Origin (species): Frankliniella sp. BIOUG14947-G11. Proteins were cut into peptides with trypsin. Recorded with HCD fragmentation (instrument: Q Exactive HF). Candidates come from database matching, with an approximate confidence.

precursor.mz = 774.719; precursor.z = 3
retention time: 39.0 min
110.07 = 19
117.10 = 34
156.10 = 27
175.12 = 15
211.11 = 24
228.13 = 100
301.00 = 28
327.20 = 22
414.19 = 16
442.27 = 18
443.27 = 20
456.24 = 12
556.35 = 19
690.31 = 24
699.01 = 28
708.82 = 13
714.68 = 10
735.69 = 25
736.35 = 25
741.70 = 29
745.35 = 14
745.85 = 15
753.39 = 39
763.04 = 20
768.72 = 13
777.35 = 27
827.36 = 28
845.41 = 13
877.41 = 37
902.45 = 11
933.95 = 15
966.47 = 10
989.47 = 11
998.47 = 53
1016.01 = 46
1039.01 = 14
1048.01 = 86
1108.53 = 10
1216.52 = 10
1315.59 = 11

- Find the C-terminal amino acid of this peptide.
  Arginine, R.

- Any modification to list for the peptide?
  Yes, as follows: lactylation on K6 and oxidation on M11.

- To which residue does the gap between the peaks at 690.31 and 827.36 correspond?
  They sit 137.05 apart, and that matches histidine (H) (residue mass 137.06).

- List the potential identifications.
  VQVELK[Lactyl]HTVEM[Oxidation]LHEEQER, highly likely, 90%

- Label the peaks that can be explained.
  {"228.13": "b2", "1048.01": "y16²⁺", "998.47": "y15²⁺", "1016.01": "y16-CH4SO²⁺", "753.39": "parent-CH4SO³⁺", "877.41": "y13²⁺", "741.70": "y17³⁺", "699.01": "y16³⁺", "827.36": "y6", "777.35": "y12²⁺", "690.31": "y5", "211.11": "b2-NH3", "327.20": "b3", "110.07": "immonium H", "414.19": "y6²⁺", "933.95": "y14²⁺", "175.12": "y1", "745.85": "y12-CH4SO²⁺ iso1", "745.35": "y12-CH4SO²⁺", "1039.01": "y16-H2O²⁺", "845.41": "y13-CH4SO²⁺", "768.72": "parent-H2O³⁺", "708.82": "y11²⁺", "456.24": "b4", "989.47": "y15-H2O²⁺", "1315.59": "y10", "966.47": "y15-CH4SO²⁺", "1216.52": "y9"}